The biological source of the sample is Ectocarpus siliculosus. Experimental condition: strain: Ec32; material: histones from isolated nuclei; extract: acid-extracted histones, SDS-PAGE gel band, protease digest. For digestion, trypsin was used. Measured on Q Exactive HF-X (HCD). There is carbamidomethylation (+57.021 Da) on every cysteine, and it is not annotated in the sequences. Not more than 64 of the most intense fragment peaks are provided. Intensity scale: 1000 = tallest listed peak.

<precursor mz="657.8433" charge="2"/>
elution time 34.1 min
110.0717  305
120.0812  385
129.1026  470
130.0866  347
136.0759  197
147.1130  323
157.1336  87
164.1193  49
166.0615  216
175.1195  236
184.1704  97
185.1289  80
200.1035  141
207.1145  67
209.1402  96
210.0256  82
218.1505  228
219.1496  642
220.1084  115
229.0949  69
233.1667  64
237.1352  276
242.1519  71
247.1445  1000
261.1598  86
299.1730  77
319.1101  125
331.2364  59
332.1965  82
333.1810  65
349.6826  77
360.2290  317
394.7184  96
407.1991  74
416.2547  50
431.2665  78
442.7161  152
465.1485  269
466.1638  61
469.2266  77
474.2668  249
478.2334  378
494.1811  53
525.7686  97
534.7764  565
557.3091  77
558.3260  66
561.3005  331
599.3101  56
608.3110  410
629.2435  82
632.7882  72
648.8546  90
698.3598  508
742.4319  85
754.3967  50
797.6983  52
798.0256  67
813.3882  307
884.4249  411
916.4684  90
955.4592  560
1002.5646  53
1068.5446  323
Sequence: VFLAADHSPTTR
Probability correct: 99%
Mods: none; Chemical formula: C58H91N17O18; Calculated mass: 1313.6728 Da; Error: -0.6 ppm; Protein's organism: Ectocarpus siliculosus; Observed mass: 1313.672 Da
Ion assignments: 110.0717: imm. H, 120.0812: imm. F, 157.1336: int(LA-CO), 175.1195: y1, 185.1289: int(LA), 219.1496: a2, 233.1667: int(FL-CO), 247.1445: b2, 261.1598: int(FL), 332.1965: int(FLA), 349.6826: y6++, 360.2290: b3, 407.1991: y7++, 431.2665: b4, 442.7161: y8++, 469.2266: y9-H2O++, 474.2668: y4, 478.2334: y9++, 525.7686: y10-H2O++, 534.7764: y10++, 561.3005: y5, 608.3110: y11++, 698.3598: y6, 754.3967: b7, 813.3882: y7, 884.4249: y8, 955.4592: y9, 1068.5446: y10